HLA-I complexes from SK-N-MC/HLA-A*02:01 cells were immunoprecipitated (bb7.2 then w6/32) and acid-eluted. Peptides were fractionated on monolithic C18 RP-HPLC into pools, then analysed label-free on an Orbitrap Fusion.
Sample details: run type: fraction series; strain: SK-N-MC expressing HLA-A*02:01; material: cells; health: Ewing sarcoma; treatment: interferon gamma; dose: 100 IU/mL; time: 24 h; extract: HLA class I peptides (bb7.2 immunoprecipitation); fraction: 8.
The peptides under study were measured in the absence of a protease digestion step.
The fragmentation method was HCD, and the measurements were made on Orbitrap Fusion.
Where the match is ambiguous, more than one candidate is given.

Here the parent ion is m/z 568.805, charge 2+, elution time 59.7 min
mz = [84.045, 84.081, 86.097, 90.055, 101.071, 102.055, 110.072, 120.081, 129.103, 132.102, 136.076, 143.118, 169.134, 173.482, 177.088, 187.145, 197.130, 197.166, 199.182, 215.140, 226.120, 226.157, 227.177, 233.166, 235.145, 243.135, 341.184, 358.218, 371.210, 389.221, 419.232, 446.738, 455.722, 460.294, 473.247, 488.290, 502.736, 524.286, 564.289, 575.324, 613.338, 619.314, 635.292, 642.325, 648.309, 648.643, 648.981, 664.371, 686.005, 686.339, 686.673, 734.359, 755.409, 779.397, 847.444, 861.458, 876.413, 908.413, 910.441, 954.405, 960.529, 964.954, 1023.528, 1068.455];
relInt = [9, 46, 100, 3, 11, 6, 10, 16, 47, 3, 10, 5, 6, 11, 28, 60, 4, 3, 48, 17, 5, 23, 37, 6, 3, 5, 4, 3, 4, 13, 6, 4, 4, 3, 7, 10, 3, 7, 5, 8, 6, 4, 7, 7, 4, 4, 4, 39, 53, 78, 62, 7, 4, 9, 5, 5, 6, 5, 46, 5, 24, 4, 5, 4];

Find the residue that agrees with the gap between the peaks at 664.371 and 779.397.
A gap of 115.026 fits aspartate (D), residue mass 115.027.

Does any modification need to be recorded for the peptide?
Modifications to report: none.

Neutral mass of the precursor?
1135.595 Da; that is (m/z − 1.00728) times 2.

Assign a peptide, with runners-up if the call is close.
  ILMDPKYVSA, near certain

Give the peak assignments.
{"90.055": "y1", "177.088": "y2", "664.371": "y6", "779.397": "y7", "910.441": "y8", "455.722": "y8^2", "1023.528": "y9", "227.177": "b2", "358.218": "b3", "473.247": "b4", "861.458": "b7", "960.529": "b8", "524.286": "b9^2", "341.184": "b6-NH3^2", "199.182": "a2", "389.221": "internal PKY", "488.290": "internal PKYV", "575.324": "internal PKYVS", "84.081": "imm(K-NH3)", "86.097": "imm(L/I)", "136.076": "imm(Y)"}